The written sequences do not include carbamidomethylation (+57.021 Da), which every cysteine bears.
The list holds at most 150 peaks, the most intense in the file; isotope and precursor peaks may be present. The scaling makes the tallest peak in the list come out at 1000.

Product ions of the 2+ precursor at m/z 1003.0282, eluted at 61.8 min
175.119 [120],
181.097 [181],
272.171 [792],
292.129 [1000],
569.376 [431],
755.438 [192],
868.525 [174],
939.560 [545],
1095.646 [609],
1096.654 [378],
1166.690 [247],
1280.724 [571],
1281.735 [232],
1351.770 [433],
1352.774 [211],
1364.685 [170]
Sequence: YQFSQANAGVALADIALPR - 99%
Modified residues: none
Chemical formula: C90H141N25O27
Precursor mass error: -0.5 ppm
Matched intensity: 94%
Bond coverage: 11 of 18
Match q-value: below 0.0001
Protein match: Alpha2 macroglobulin domain-containing extracellular protein (CCNA_03686, A0A0H3CDR9)
Organism: Caulobacter vibrioides
Order not shown by the fragments: Y1-Q2, F3-Q5, G9-V10, A13-D14, I15-L17
Labelled peaks:
y1	175.119
y2	272.171
y5	569.376
y7	755.438
y8	868.525
y9	939.560
y11	1095.646
y12	1166.690
y13	1280.724
y14	1351.770
b2	292.129
y11 M+1	1096.654
y13 M+1	1281.735
y14 M+1	1352.774

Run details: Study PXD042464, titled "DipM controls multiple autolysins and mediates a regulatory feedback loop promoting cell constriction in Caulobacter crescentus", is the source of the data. This sample is of Caulobacter vibrioides origin. Recorded for this sample: strain: NA1000 derivative; material: cells; extract: anti-FLAG co-immunoprecipitation after formaldehyde crosslinking. The protein sample was treated with trypsin for digestion. Mass spectrometer Q Exactive Plus, fragmentation HCD.